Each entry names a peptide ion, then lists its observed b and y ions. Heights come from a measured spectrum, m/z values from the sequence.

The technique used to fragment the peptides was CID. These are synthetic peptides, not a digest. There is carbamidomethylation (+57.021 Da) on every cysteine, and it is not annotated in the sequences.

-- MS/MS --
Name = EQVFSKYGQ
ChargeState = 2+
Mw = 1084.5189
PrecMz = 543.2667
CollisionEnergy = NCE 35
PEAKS
x=204.098 y=5 [y2];
x=258.108 y=9 [b2];
x=357.177 y=8 [b3];
x=365.182 y=2 [y6^2];
x=367.161 y=16 [y3];
x=414.716 y=12 [y7^2];
x=441.721 y=4 [b7^2];
x=470.232 y=8 [b8^2];
x=478.745 y=8 [y8^2];
x=495.256 y=53 [y4];
x=504.245 y=6 [b4];
x=582.288 y=100 [y5];
x=591.277 y=2 [b5];
x=719.372 y=2 [b6];
x=729.357 y=90 [y6];
x=828.425 y=32 [y7];
x=882.436 y=2 [b7];
x=939.457 y=7 [b8];
x=956.484 y=1 [y8]

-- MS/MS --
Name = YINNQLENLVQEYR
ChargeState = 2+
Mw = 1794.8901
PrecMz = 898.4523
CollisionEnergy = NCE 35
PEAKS
x=277.155 y=2 [b2];
x=338.182 y=22 [y2];
x=391.198 y=4 [b3];
x=467.225 y=27 [y3];
x=505.241 y=4 [b4];
x=582.306 y=5 [y9^2];
x=595.283 y=100 [y4];
x=633.299 y=17 [b5];
x=646.336 y=2 [y10^2];
x=694.352 y=52 [y5];
x=703.357 y=2 [y11^2];
x=746.383 y=12 [b6];
x=760.379 y=27 [y12^2];
x=807.436 y=18 [y6];
x=816.921 y=6 [y13^2];
x=875.426 y=16 [b7];
x=921.479 y=54 [y7];
x=989.469 y=8 [b8];
x=1050.521 y=57 [y8];
x=1102.553 y=19 [b9];
x=1163.605 y=51 [y9];
x=1201.621 y=42 [b10];
x=1291.664 y=14 [y10];
x=1329.680 y=22 [b11];
x=1405.707 y=16 [y11];
x=1458.722 y=14 [b12];
x=1519.750 y=7 [y12];
x=1621.786 y=22 [b13]

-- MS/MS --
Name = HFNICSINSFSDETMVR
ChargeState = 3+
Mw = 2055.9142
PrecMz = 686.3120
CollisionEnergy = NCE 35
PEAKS
x=274.187 y=16 [y2];
x=285.135 y=6 [b2];
x=336.650 y=3 [b5^2];
x=375.676 y=3 [y6^2];
x=380.166 y=3 [b6^2];
x=399.178 y=5 [b3];
x=405.228 y=23 [y3];
x=419.192 y=6 [y7^2];
x=436.708 y=13 [b7^2];
x=492.726 y=11 [y8^2];
x=493.729 y=10 [b8^2];
x=506.276 y=27 [y4];
x=512.262 y=8 [b4];
x=536.242 y=16 [y9^2];
x=537.245 y=61 [b9^2];
x=593.264 y=48 [y10^2];
x=610.779 y=19 [b10^2];
x=635.318 y=21 [y5];
x=649.806 y=31 [y11^2];
x=654.296 y=61 [b11^2];
x=672.292 y=27 [b5];
x=693.322 y=3 [y12^2];
x=711.809 y=5 [b12^2];
x=750.345 y=40 [y6];
x=759.324 y=19 [b6];
x=773.337 y=6 [y13^2];
x=776.330 y=31 [b13^2];
x=826.854 y=47 [b14^2];
x=829.879 y=6 [y14^2];
x=837.377 y=79 [y7];
x=872.408 y=37 [b7];
x=886.901 y=11 [y15^2];
x=892.374 y=47 [b15^2];
x=941.909 y=100 [b16^2];
x=960.435 y=2 [y16^2];
x=984.445 y=26 [y8];
x=986.451 y=32 [b8];
x=1071.478 y=16 [y9];
x=1073.483 y=11 [b9];
x=1185.521 y=18 [y10];
x=1220.552 y=3 [b10]

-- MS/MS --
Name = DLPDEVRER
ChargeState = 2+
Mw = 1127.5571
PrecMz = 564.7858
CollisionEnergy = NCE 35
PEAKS
x=175.119 y=3 [y1];
x=280.169 y=3 [y4^2];
x=344.690 y=16 [y5^2];
x=402.204 y=3 [y6^2];
x=450.730 y=25 [y7^2];
x=507.272 y=100 [y8^2];
x=559.331 y=1 [y4];
x=803.401 y=1 [y6];
x=900.453 y=1 [y7];
x=954.453 y=7 [b8]

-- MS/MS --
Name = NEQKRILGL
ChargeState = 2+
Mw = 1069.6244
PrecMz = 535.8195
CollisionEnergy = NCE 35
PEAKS
x=189.123 y=14 [y2];
x=244.093 y=24 [b2];
x=302.207 y=12 [y3];
x=328.677 y=4 [b5^2];
x=372.151 y=26 [b3];
x=385.219 y=15 [b6^2];
x=414.277 y=79 [y7^2];
x=415.292 y=19 [y4];
x=441.761 y=81 [b7^2];
x=470.272 y=61 [b8^2];
x=478.798 y=100 [y8^2];
x=500.246 y=4 [b4];
x=571.393 y=65 [y5];
x=656.347 y=19 [b5];
x=699.488 y=61 [y6];
x=769.432 y=27 [b6];
x=827.546 y=57 [y7];
x=882.516 y=7 [b7];
x=939.537 y=3 [b8]

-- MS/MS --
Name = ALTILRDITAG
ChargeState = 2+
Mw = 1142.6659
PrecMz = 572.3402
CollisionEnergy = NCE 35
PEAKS
x=185.128 y=4 [b2];
x=248.124 y=28 [y3];
x=286.176 y=9 [b3];
x=361.208 y=1 [y4];
x=399.260 y=7 [b4];
x=429.756 y=3 [y8^2];
x=448.782 y=7 [b8^2];
x=476.235 y=10 [y5];
x=480.280 y=23 [y9^2];
x=499.306 y=75 [b9^2];
x=512.344 y=28 [b5];
x=534.824 y=100 [b10^2];
x=536.822 y=22 [y10^2];
x=632.336 y=25 [y6];
x=668.445 y=13 [b6];
x=745.420 y=33 [y7];
x=783.472 y=7 [b7];
x=858.504 y=13 [y8];
x=896.556 y=100 [b8];
x=959.552 y=28 [y9];
x=997.604 y=68 [b9]

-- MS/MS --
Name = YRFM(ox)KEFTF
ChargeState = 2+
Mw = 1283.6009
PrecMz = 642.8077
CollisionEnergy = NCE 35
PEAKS
x=267.134 y=50 [y2];
x=320.172 y=33 [b2];
x=414.202 y=8 [y3];
x=436.210 y=17 [b6^2];
x=509.744 y=67 [b7^2];
x=543.245 y=8 [y4];
x=560.268 y=100 [b8^2];
x=614.276 y=75 [b4];
x=671.340 y=8 [y5];
x=742.370 y=50 [b5];
x=871.413 y=67 [b6];
x=1018.482 y=58 [b7]

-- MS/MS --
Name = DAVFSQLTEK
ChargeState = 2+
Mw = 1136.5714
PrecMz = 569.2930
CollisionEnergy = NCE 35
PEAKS
x=187.071 y=11 [b2];
x=276.155 y=4 [y2];
x=286.140 y=32 [b3];
x=377.203 y=14 [y3];
x=426.727 y=3 [y7^2];
x=433.208 y=13 [b4];
x=476.261 y=28 [y8^2];
x=490.287 y=7 [y4];
x=520.240 y=4 [b5];
x=618.346 y=8 [y5];
x=648.299 y=3 [b6];
x=705.378 y=44 [y6];
x=761.383 y=11 [b7];
x=852.446 y=100 [y7];
x=862.430 y=5 [b8];
x=951.515 y=11 [y8];
x=991.473 y=3 [b9]